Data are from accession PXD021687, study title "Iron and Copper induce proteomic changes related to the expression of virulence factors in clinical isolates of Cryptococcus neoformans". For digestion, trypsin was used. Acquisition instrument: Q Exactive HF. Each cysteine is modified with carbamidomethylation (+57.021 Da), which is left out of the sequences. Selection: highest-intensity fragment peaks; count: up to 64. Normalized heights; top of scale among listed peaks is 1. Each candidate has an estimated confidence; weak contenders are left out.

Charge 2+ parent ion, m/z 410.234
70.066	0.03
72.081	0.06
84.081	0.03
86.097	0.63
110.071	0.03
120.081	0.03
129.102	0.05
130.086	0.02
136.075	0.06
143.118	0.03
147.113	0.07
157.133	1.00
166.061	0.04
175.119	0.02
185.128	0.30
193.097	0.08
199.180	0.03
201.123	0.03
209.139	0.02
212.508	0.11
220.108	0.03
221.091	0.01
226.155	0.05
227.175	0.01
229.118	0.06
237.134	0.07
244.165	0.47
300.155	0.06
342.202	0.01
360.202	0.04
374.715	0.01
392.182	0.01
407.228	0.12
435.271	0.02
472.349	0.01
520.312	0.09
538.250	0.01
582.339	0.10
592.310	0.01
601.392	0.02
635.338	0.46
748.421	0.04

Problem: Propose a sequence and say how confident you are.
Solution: ALDIYPK [almost certain]

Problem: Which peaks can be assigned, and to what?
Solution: 157.133 is a2, 86.097 is imm(L/I), 244.165 is y2, 635.338 is y5, 185.128 is b2, 407.228 is y3, 520.312 is y4, 147.113 is y1, 136.075 is imm(Y), 300.155 is b3, 229.118 is internal-LD, 129.102 is y1-H2O, 226.155 is y2-H2O, 748.421 is y6, 201.123 is internal-LD-CO, 84.081 is imm(K-NH3), 70.066 is imm(P), 130.086 is y1-NH3, 342.202 is internal-LDI, 392.182 is internal-DIY, 374.715 is y6++

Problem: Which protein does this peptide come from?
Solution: Voltage-gated potassium channel protein beta-2 subunit (CNAG_04209, J9VR76), residues 316 to 322.